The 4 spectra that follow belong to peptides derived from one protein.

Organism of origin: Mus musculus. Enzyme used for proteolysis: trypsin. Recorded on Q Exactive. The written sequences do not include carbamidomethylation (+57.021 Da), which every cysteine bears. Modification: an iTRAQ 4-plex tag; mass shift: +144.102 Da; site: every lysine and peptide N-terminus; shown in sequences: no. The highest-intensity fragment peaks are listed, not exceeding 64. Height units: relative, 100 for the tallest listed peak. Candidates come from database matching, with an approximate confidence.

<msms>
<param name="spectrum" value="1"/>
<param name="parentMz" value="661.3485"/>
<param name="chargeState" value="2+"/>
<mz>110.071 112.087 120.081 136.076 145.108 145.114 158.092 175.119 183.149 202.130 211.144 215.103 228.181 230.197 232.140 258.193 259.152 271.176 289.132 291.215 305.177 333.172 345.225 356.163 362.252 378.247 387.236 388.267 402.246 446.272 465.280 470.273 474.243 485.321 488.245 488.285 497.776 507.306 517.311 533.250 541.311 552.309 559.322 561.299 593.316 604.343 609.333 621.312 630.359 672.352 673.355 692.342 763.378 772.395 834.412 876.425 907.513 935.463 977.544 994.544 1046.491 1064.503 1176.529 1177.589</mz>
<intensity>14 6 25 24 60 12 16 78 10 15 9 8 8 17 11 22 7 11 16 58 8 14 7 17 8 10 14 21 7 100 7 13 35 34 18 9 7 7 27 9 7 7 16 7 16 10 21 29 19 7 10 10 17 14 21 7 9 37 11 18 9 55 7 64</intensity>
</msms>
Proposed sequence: IETAAMDGTLR, firm, 99%
Peak annotations: {"446.272": "y4", "175.119": "y1", "145.108": "tag ion", "1064.503": "y10", "935.463": "y9", "258.193": "b1", "834.412": "y8", "630.359": "b5", "763.378": "y7", "230.197": "a1", "559.322": "b4", "158.092": "y1-NH3", "387.236": "b2", "470.273": "b3-H2O", "271.176": "y2-NH3", "692.342": "y6", "1046.491": "y10-H2O", "488.285": "b3", "561.299": "y5", "541.311": "b4-H2O", "876.425": "b7", "112.087": "imm(R-NH3)"}

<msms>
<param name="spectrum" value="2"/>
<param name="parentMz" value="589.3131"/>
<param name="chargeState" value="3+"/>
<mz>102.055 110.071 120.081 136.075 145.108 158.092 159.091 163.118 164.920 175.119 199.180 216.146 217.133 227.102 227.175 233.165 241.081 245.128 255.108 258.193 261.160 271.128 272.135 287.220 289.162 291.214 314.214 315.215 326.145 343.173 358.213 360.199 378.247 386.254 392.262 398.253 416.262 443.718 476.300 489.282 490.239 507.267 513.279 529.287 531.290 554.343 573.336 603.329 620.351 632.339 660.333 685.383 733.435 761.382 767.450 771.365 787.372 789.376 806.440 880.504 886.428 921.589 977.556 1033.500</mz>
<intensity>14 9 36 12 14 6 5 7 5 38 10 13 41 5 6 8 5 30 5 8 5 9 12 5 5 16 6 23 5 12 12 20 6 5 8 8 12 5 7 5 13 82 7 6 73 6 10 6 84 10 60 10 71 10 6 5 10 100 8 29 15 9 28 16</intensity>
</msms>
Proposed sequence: AVTDEEPFLIFANR, firm, 99%
Peak annotations: {"789.376": "b6", "620.351": "y5", "507.267": "y4", "531.290": "b4", "733.435": "y6", "660.333": "b5", "217.133": "int PF-CO", "175.119": "y1", "120.081": "imm(F)", "245.128": "int PF", "880.504": "y7", "977.556": "y8", "315.215": "b2", "360.199": "y3", "1033.500": "b8", "886.428": "b7", "102.055": "imm(E)", "145.108": "tag ion", "216.146": "b1", "490.239": "y4-NH3", "343.173": "y3-NH3", "416.262": "b3", "272.135": "y2-NH3", "358.213": "int PFL", "199.180": "int LI-CO", "761.382": "a6", "632.339": "a5", "398.253": "b3-H2O", "233.165": "int FL-CO", "513.279": "b4-H2O", "158.092": "y1-NH3", "227.175": "int LI", "603.329": "y5-NH3", "261.160": "int FL", "771.365": "b6-H2O", "289.162": "y2", "287.220": "a2", "227.102": "int EP", "489.282": "y8 2+"}

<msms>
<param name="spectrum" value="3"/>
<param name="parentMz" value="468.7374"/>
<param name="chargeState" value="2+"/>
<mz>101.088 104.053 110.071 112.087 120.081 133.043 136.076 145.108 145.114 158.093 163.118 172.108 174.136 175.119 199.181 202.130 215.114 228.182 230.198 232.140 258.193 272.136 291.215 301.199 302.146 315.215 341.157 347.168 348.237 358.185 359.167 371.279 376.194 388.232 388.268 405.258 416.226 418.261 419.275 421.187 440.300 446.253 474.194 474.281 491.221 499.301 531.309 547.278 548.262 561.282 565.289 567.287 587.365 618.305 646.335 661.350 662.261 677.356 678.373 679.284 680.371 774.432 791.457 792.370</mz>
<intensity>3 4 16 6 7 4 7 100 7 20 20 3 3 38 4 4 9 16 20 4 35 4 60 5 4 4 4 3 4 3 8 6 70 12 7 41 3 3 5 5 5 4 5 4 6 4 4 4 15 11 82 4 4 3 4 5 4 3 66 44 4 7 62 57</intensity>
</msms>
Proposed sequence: IGMDGSGR, firm, 99%
Peak annotations: {"145.108": "tag ion", "376.194": "y4", "679.284": "y7", "175.119": "y1", "258.193": "b1", "230.198": "a1", "158.093": "y1-NH3", "561.282": "b4", "215.114": "y2-NH3", "359.167": "y4-NH3", "112.087": "imm(R-NH3)", "491.221": "y5", "474.194": "y5-NH3", "662.261": "y7-NH3", "446.253": "b3", "232.140": "y2", "315.215": "b2", "302.146": "y3-NH3", "104.053": "imm(M)", "418.261": "a3", "618.305": "b5", "358.185": "y4-H2O"}

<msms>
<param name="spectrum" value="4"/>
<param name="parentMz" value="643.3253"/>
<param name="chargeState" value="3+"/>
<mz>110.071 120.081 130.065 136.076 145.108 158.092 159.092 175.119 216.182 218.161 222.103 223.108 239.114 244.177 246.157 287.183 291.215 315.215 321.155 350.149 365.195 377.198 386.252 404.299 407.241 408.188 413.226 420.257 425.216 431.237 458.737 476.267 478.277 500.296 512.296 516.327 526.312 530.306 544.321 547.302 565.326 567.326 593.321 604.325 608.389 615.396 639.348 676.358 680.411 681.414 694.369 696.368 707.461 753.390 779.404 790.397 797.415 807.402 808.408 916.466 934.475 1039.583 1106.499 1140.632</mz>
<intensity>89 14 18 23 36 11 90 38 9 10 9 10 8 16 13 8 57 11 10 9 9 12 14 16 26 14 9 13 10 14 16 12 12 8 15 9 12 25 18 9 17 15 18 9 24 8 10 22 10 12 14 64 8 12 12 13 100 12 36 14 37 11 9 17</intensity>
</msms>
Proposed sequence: VYWTNWHTGTISYR, firm, 99%
Peak annotations: {"797.415": "y7", "159.092": "imm(W)", "110.071": "imm(H)", "696.368": "y6", "175.119": "y1", "934.475": "y8", "808.408": "b5", "145.108": "tag ion", "407.241": "b2", "136.076": "imm(Y)", "676.358": "b4-H2O", "593.321": "b3", "565.326": "a3", "244.177": "b1", "458.737": "y8-H2O 2+", "408.188": "y3-NH3", "694.369": "b4", "916.466": "y8-H2O", "790.397": "b5-H2O", "779.404": "y7-H2O", "158.092": "y1-NH3", "425.216": "y3", "639.348": "y5", "321.155": "y2-NH3", "350.149": "int YW", "216.182": "a1", "239.114": "int HT"}

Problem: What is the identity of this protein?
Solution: Prolow-density lipoprotein receptor-related protein 1 (Lrp1, Q91ZX7).